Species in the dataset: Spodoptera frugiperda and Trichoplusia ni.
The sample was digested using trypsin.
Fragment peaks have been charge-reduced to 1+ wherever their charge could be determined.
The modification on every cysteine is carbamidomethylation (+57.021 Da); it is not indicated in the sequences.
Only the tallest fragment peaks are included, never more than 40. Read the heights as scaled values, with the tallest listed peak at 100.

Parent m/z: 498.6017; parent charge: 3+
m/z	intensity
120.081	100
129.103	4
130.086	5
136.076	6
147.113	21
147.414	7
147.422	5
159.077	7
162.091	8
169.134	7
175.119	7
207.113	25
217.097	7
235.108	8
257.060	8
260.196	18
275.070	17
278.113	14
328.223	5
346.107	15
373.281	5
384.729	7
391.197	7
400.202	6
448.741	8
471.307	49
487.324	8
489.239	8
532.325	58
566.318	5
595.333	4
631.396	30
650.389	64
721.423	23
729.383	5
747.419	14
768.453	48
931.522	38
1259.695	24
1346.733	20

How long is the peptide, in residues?
13 residues.

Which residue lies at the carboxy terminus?
Arginine (R)

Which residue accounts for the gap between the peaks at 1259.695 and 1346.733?
Gap: 87.038 | Match: serine (S) | Residue mass: 87.032

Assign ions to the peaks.
y1+ +R (175.119) | y4+ +PLF (532.325) | y5+ +V (631.396) | y6+ +H (768.453) | y6++ (384.729) | y7+ +Y (931.522) | y9++ +TV (566.318) | y11+ +AG (1259.695) | y12+ +S (1346.733) | b2+ +FS (235.108) | b2-H2O+ (217.097) | a2+ (207.113) | SA internal (159.077) | VYH internal (400.202) | imm F (120.081) | imm Y (136.076)

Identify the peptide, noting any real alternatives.
#1 FSAGTVYHVPLFR (99%)

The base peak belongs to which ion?
At m/z 120.081: imm F, corresponding to the immonium ion of phenylalanine.